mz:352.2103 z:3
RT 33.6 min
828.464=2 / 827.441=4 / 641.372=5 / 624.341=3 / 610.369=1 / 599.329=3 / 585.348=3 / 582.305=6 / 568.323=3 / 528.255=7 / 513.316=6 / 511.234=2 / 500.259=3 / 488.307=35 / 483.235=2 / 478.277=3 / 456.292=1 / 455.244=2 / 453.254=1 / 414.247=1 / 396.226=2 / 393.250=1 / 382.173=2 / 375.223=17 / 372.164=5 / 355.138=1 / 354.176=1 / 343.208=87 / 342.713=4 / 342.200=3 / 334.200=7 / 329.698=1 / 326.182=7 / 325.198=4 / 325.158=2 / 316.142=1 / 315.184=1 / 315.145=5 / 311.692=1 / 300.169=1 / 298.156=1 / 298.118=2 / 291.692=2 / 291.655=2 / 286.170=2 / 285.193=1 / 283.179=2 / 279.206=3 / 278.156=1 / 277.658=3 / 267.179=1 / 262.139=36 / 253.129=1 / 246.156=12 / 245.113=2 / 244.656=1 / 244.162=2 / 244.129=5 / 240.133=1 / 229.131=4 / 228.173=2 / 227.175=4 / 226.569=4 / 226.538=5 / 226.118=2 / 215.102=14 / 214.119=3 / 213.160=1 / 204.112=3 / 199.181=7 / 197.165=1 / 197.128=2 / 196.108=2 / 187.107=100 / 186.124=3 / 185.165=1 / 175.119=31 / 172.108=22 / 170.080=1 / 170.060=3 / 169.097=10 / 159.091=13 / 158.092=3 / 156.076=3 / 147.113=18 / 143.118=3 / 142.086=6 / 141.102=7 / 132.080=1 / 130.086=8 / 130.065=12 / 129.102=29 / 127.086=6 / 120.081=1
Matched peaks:
y1 +R 175.12
y2 +A 246.16
y3 +P 343.21
y3^2+ 172.11
y4 +L 456.29
y5 +G 513.32
y6 +Q 641.37
y8^2+ +KW 478.28
b2 +VK 228.17
b3 +W 414.25
b5 +QG 599.33
b5^2+ 300.17
y1-NH3 158.09
y2-NH3 229.13
y3-H2O 325.20
y3-NH3 326.18
y6-NH3 624.34
b5-NH3 582.31
b5-NH3^2+ 291.66
internal WQG 372.16
internal QGLP 396.23
internal KWQG 500.26
imm(W) 159.09
Match: VKWQGLPAR [99%]
Modified residues: none; Elemental formula: C49H79N15O11; Mass error: +0.7 ppm; Intensity explained: 34%; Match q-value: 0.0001; From protein: Urocanate hydratase (hutU, H9UEG2); Location: 394-402; Order not fixed by the main ion series: none

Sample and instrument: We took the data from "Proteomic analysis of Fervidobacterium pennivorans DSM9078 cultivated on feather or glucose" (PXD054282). The analysed material came from Fervidobacterium pennivorans DSM 9078. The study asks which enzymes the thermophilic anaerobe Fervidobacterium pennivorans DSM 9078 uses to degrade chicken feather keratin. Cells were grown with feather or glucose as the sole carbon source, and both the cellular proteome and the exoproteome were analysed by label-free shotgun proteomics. Sample details: strain: DSM 9078; genome: CP003260. Protease for the digest: trypsin. Instrument: Orbitrap Exploris 480.